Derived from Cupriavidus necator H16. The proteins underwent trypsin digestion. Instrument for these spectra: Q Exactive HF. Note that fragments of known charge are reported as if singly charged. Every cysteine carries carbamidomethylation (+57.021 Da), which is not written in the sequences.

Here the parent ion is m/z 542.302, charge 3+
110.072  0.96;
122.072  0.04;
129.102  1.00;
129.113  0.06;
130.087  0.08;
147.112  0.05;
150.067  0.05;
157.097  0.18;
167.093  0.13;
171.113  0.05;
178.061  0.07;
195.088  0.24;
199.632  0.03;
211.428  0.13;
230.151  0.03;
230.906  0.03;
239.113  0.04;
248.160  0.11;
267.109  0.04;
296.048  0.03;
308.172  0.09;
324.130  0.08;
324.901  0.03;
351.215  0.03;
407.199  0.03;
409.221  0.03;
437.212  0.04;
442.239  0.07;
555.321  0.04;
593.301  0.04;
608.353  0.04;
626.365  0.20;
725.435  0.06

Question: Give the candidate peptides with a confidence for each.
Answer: GVLGHELGHVALGHTK - secure, 99%

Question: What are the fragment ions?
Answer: 147.112 -> y1, 248.160 -> y2, 442.239 -> y4, 555.321 -> y5, 626.365 -> y6, 725.435 -> y7, 157.097 -> b2, 593.301 -> b6, 130.087 -> y1-NH3, 230.151 -> y2-H2O, 608.353 -> y6-H2O, 129.102 -> a2, 167.093 -> internal GH-CO, 171.113 -> internal LG, 195.088 -> internal GH, 239.113 -> internal HT, 267.109 -> internal HE, 308.172 -> internal LGH, 324.130 -> internal GHE, 409.221 -> internal LGHT, 437.212 -> internal LGHE, 110.072 -> H immonium

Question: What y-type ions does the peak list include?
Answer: y1, y2, y4, y5, y6 and y7.

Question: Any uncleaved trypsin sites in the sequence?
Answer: Zero missed sites.

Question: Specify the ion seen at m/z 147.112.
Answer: m/z 147.112 is y1: the last residue (K), charge 1+.